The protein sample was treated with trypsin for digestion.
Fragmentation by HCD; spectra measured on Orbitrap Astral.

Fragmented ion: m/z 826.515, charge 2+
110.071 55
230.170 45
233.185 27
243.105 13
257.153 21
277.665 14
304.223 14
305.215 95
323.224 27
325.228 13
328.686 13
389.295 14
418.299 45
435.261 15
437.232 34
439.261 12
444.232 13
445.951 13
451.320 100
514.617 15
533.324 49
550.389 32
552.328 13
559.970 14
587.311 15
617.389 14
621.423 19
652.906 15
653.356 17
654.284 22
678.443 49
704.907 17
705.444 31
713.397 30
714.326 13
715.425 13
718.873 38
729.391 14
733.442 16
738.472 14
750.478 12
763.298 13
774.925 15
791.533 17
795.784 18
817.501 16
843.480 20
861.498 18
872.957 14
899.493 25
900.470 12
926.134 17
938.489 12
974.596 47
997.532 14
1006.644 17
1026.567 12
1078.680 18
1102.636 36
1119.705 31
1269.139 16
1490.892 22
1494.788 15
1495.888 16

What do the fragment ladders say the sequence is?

For precursor m/z 826.515 and charge 2+: neutral mass 1651.015 Da.

The y ladder begins at 19.018 (water plus a proton) and is read from the C-terminus:
y1 451.320: +432.302 = K(+304.21)
y2 550.389: +99.069 = V
y3 621.423: +71.034 = A
y4 678.443: +57.020 = G
y5 791.533: +113.090 = L/I
y ion 1119.705: +328.172 = an unread stretch
Intact peptide (MH+) less the final y ion: 532.32 = a gap that fits D + L/I, or E + V, or M + P, after taking off the terminal +304.21 (order open)

b fragments, read from the N-terminus, starting with one proton (1.007):
b1 418.299: +417.292 = L/I with the terminal +304.21
b2 533.324: +115.025 = D
b4 733.442: +200.118 = a gap that fits L/I + S, or T + V (order open)
b5 861.498: +128.056 = Q
b6 974.596: +113.098 = L/I
b ion 1102.636: +128.040 = a gap that fits Q, or A + G (order open)
Whole peptide (MH+, less water) minus the last b ion: 531.38 = a gap that fits K(+304.21) + V (order open)

Reading, N- to C-terminus: [TMTpro]-LD[gap 200.118]QLGAVK[TMTpro] (unresolved stretches are given as masses). L = Leu or Ile.

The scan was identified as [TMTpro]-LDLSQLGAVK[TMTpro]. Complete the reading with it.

LS weighs 200.116, for the gap of 200.118.
The whole peptide comes to 1651.017 Da, against 1651.015 measured.

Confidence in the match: 0.99
Assigned peaks: tag ion = 305.215, b1 = 418.299, y1 = 451.320, b2 = 533.324, y2 = 550.389, y3 = 621.423, y4 = 678.443, a4 = 705.444, b4-H2O = 715.425, b4 = 733.442, y5 = 791.533, parent-H2O²⁺ = 817.501, b5-H2O = 843.480, b5 = 861.498, b6 = 974.596, b8 = 1102.636, y8 = 1119.705